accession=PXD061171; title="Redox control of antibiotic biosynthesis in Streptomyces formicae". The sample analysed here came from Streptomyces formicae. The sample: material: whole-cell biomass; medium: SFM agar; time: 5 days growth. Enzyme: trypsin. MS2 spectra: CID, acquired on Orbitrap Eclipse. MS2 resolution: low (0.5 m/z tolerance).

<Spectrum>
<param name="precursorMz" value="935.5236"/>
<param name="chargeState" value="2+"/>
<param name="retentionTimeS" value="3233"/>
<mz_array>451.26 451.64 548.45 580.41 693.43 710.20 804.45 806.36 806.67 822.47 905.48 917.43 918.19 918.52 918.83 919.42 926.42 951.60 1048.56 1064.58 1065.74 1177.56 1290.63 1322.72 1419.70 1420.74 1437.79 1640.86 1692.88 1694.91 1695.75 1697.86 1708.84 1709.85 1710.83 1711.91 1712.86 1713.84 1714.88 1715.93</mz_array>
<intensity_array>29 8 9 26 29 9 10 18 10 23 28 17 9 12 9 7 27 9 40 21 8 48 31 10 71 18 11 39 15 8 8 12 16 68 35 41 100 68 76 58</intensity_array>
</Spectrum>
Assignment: (tmtpro)-SREELEEIEK(tmtpro), probability 99%
Theoretical neutral mass: 1869.0341 Da; Matched intensity: 39%; Bond coverage: 7 of 9; Protein match: Tyrosine--tRNA ligase (tyrS, A0A291Q4S8); Taxon: Streptomyces formicae; Residues whose order the peaks leave open: S1-R2
Assignments:
451.26 → y1
548.45 → b2
580.41 → y2
693.43 → y3
804.45 → y4-H2O
806.36 → b4
822.47 → y4
926.42 → prec-H2O 2+
951.60 → y5
1048.56 → b6
1064.58 → y6
1065.74 → y6 isotope
1177.56 → b7
1290.63 → b8
1322.72 → y8
1419.70 → b9
1420.74 → b9 isotope